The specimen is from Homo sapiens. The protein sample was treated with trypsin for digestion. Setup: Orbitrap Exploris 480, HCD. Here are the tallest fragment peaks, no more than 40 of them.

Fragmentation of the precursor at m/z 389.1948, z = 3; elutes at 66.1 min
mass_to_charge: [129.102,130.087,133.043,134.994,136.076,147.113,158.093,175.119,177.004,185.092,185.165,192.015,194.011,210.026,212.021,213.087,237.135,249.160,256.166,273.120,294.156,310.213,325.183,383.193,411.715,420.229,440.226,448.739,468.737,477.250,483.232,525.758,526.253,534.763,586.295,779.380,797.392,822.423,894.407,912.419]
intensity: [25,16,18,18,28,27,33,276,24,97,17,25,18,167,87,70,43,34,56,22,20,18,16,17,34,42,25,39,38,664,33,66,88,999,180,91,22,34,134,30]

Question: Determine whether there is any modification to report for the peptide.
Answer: Negative.

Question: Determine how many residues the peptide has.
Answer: It contains 11 residues.

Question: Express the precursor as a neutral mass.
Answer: 1164.563 Da. Working: subtract the proton mass 1.00728 from the m/z, then multiply by 3.

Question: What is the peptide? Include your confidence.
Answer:
* PDGGPRPQADR | high, 99%

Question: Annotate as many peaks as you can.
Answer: [(158.09, "y1-NH3"), (175.12, "y1"), (185.09, "a2"), (213.09, "b2"), (273.12, "y2-NH3"), (383.19, "prec-H2O^3+"), (411.72, "y7-NH3^2+"), (420.23, "y7^2+"), (440.23, "y8-NH3^2+"), (448.74, "y8^2+"), (468.74, "y9-NH3^2+"), (477.25, "y9^2+"), (525.76, "y10-H2O^2+"), (526.25, "y10-NH3^2+"), (534.76, "y10^2+"), (586.30, "y5"), (822.42, "y7-NH3")]